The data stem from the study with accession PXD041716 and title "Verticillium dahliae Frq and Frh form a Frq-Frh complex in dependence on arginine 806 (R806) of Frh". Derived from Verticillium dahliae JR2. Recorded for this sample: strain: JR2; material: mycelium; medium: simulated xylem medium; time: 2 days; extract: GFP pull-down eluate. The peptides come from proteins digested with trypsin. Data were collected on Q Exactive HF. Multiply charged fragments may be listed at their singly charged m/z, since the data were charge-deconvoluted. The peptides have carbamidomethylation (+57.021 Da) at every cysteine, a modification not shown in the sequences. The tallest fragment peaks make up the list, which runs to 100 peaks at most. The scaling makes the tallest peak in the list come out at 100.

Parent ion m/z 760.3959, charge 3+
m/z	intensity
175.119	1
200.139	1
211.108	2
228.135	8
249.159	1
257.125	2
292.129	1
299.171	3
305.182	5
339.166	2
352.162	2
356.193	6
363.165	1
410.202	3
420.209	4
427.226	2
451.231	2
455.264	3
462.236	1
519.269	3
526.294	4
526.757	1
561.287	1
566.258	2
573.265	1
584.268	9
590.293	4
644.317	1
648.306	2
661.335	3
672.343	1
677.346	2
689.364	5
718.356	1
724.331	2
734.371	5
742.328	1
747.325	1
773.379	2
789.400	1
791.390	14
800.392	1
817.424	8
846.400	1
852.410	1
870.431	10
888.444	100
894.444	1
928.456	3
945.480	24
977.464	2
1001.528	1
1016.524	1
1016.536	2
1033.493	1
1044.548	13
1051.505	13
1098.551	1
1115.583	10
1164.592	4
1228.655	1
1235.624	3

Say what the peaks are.
| m/z | ion |
|---|---|
| 305.182 | y3 |
| 420.209 | y4 |
| 677.346 | y7 |
| 734.371 | y8 |
| 791.390 | y9 |
| 1051.505 | y11 |
| 1164.592 | y12 |
| 1235.624 | y13 |
| 228.135 | b2 |
| 356.193 | b3 |
| 455.264 | b4 |
| 526.294 | b5 |
| 689.364 | b6 |
| 817.424 | b7 |
| 945.480 | b9 |
| 1044.548 | b10 |
| 1115.583 | b11 |
| 773.379 | y9-H2O |
| 1033.493 | y11-H2O |
| 211.108 | b2-NH3 |
| 339.166 | b3-NH3 |
| 672.343 | b6-NH3 |
| 800.392 | b7-NH3 |
| 928.456 | b9-NH3 |
| 1098.551 | b11-NH3 |
| 200.139 | a2 |
| 257.125 | internal QQ |
| 292.129 | internal YQ |
| 299.171 | internal QVA |
| 363.165 | internal AYQ |
| 462.236 | internal QVAY |

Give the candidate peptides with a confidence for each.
{"VQQVAYQAGVALYPGGGTVDGTK": "99%"}

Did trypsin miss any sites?
No, none.